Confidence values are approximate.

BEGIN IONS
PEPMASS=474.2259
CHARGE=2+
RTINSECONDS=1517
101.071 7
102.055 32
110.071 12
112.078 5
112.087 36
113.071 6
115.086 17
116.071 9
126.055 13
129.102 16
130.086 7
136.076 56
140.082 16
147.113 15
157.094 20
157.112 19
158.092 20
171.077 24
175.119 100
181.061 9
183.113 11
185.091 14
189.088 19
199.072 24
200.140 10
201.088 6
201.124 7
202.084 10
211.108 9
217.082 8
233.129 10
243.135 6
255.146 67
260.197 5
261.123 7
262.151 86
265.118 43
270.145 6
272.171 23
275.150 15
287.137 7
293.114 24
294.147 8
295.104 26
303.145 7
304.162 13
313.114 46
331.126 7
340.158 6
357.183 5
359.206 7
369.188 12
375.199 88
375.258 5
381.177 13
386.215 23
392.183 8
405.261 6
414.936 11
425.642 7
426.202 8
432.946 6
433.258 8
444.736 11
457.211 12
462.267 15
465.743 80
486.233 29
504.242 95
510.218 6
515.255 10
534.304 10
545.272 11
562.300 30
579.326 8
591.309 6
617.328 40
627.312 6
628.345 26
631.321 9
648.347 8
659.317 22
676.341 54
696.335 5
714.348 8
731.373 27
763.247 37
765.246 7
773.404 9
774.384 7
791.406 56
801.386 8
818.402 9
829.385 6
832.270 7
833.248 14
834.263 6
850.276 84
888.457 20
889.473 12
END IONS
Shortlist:
1) ESNLEAER: 99%
Matched intensity: 31%; Protein match: Stress-induced-phosphoprotein 1 (HOP, Q5CCL7); Order not fixed by the main ion series: none
Fragment ions:
175.119 → y1
304.162 → y2
375.199 → y3
504.242 → y4
617.328 → y5
731.373 → y6
818.402 → y7
217.082 → b2
331.126 → b3
158.092 → y1-NH3
287.137 → y2-NH3
486.233 → y4-H2O
714.348 → y6-NH3
199.072 → b2-H2O
313.114 → b3-H2O
426.202 → b4-H2O
102.055 → a1
189.088 → a2
112.087 → immonium R-NH3
Likely interfering peptide: RYIENPR [z=2] - y2 272.171, y3 386.215, b3 433.258, y4 515.255, b4 562.300, y5 628.345, b5 676.341, y6 791.406

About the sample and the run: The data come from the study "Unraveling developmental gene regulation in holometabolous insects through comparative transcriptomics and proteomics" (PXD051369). Taxonomy: Bombyx mori. Experimental condition: material: whole animal; time: egg, freshly laid (white); stage: egg. Cleavage enzyme: trypsin. The spectra come from Orbitrap Exploris 480, and fragmentation was by HCD.